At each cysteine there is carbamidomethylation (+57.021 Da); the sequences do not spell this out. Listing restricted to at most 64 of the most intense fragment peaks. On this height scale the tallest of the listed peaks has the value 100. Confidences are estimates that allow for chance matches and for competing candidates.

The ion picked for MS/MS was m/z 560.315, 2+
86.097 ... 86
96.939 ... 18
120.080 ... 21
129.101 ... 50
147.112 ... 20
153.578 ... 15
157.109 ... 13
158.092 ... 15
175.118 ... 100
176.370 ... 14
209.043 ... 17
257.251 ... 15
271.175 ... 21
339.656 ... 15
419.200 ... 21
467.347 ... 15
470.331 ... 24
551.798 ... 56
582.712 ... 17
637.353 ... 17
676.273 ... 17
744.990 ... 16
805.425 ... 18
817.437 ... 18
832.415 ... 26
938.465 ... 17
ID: RFDQTALIR
Confidence: 90%
Elemental formula: C49H82N16O14
Calculated mass: 1118.6196 Da
Bonds covered: 3 of 8
Protein match: Putative (Glutamate-ammonia-ligase) adenylyltransferase, subunit A (Modular protein) (NITMOv2_1289, A0A0K2GAU2)
Organism: Nitrospira moscoviensis
Residues whose order the peaks leave open: R1-D3, Q4-L7
Fragment ions:
86.097 ... 86 <imm L/I>
96.939 ... 18 <unknown>
120.080 ... 21 <imm F>
129.101 ... 50 <unknown>
147.112 ... 20 <unknown>
153.578 ... 15 <unknown>
157.109 ... 13 <y1-H2O>
158.092 ... 15 <y1-NH3>
175.118 ... 100 <y1>
176.370 ... 14 <unknown>
209.043 ... 17 <unknown>
257.251 ... 15 <unknown>
271.175 ... 21 <y2-NH3>
339.656 ... 15 <unknown>
419.200 ... 21 <b3>
467.347 ... 15 <unknown>
470.331 ... 24 <unknown>
551.798 ... 56 <precursor-NH3^2>
582.712 ... 17 <unknown>
637.353 ... 17 <unknown>
676.273 ... 17 <unknown>
744.990 ... 16 <unknown>
805.425 ... 18 <unknown>
817.437 ... 18 <unknown>
832.415 ... 26 <b7>
938.465 ... 17 <unknown>

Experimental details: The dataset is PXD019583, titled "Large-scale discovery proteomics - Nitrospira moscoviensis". Source organism: Nitrospira moscoviensis. Sample details: run type: fraction series; strain: M-1; genome: NZ_CP011801.1; material: cells; medium: NOB mineral salts medium with nitrite; setting: membrane bioreactor, steady state; extract: soluble protein fraction, high pH reversed-phase fractionated; fraction: high pH fraction 5. Protease used: trypsin. For these measurements the instrument was Q Exactive.